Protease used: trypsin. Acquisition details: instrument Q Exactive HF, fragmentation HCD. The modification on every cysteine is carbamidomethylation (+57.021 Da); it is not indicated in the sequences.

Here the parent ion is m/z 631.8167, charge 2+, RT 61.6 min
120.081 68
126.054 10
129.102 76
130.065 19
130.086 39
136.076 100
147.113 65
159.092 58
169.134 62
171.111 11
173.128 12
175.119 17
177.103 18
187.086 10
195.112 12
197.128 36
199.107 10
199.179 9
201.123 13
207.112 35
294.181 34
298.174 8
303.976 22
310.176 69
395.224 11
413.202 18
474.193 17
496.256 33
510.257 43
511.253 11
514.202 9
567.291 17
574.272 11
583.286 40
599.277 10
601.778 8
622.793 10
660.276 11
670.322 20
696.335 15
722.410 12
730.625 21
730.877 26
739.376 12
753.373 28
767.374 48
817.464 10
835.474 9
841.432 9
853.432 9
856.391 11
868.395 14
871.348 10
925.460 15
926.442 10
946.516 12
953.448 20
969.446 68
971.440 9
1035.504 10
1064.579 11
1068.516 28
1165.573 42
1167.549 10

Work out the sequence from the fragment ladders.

The precursor ion at m/z 631.8167 carries charge 2+, so its neutral mass is 1261.619 Da.

y series from the C-terminal end, starting value H2O + H+ (19.018):
y1 147.113: +128.095 = K
y2 310.176: +163.063 = Y
y3 496.256: +186.080 = W
y4 567.291: +71.035 = A
y5 753.373: +186.082 = W
y6 868.395: +115.022 = D
y7 969.446: +101.051 = T
y8 1068.516: +99.070 = V
y9 1165.573: +97.057 = P
Gap between the last y ion and the whole peptide (MH+): 97.05 = P

b ladder, read from the N-terminal end, beginning with a proton (1.007):
b2 195.112: +194.105 = maybe P + P
b3 294.181: +99.069 = V
b4 395.224: +101.043 = T
b5 510.257: +115.033 = D
b6 696.335: +186.078 = W
b7 767.374: +71.039 = A
b8 953.448: +186.074 = W
MH+ minus water minus the last b ion: 291.17 = a gap, perhaps K + Y

The spectrum matches PPVTDWAWYK, whose calculated mass is 1261.613 Da.

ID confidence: very strong
Explained peaks:
136.08  Y immonium
129.10  y1-H2O
310.18  y2
969.45  y7
147.11  y1
169.13  internal-PV-CO
159.09  W immonium
767.37  b7
510.26  b5
1165.57  y9
583.29  y9++
130.09  y1-NH3
197.13  internal-PV
294.18  b3
496.26  y3
1068.52  y8
753.37  y5
670.32  internal-PVTDWA
953.45  b8
177.10  b2-H2O
413.20  internal-PVTD
567.29  y4
925.46  a8
696.34  b6
868.40  y6
201.12  internal-VT
195.11  b2
739.38  a7
173.13  internal-VT-CO
395.22  b4
298.17  internal-PVT